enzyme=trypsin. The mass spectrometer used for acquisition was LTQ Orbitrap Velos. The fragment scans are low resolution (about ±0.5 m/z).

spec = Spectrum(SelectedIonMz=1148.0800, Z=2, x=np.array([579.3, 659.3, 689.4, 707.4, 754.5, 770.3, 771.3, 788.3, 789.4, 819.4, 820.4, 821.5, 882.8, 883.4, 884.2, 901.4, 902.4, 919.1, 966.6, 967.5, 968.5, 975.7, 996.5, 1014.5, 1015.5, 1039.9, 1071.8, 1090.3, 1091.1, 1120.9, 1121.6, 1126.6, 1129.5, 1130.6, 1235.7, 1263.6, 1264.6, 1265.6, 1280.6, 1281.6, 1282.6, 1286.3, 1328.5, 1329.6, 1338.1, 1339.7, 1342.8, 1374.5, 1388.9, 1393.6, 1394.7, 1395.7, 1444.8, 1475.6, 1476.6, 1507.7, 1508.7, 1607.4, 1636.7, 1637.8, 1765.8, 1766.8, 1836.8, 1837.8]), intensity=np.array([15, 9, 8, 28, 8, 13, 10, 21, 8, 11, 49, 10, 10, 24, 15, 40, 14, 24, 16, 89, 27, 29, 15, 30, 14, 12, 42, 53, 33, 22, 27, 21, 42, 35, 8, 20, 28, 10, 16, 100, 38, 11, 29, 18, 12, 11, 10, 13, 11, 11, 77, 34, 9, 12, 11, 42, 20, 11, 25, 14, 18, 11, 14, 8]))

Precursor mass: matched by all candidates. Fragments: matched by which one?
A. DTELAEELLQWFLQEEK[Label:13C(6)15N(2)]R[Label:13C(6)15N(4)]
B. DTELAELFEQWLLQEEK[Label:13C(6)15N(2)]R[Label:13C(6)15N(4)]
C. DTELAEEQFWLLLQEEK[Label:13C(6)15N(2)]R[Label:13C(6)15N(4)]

Option A. b and y ions matched: 22 for A, 14 for B and 16 for C.

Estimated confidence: near certain, 99%
Ions assigned:
1281.6 → y9
967.5 → y7
1394.7 → y10
1090.3 → y17++
820.4 → y6
1507.7 → y11
901.4 → b8
1282.6 → y9 isotope
1395.7 → y10 isotope
1014.5 → b9
975.7 → y15++
1328.5 → b11
707.4 → y5
1264.6 → y9-NH3
968.5 → y7 isotope
1636.7 → y12
883.4 → b8-H2O or y13++
919.1 → y14++
788.3 → b7
1263.6 → y9-H2O
1508.7 → y11 isotope
1765.8 → y13
1329.6 → b11 isotope
579.3 → y4
996.5 → b9-H2O
902.4 → b8 isotope
1637.8 → y12 isotope
1836.8 → y14
1015.5 → b9 isotope
770.3 → b7-H2O
1475.6 → b12
1766.8 → y13 isotope
1476.6 → b12 isotope
821.5 → y6 isotope
1265.6 → y9-NH3 isotope
659.3 → b6
689.4 → y5-H2O
754.5 → y11++
1837.8 → y14 isotope
789.4 → b7 isotope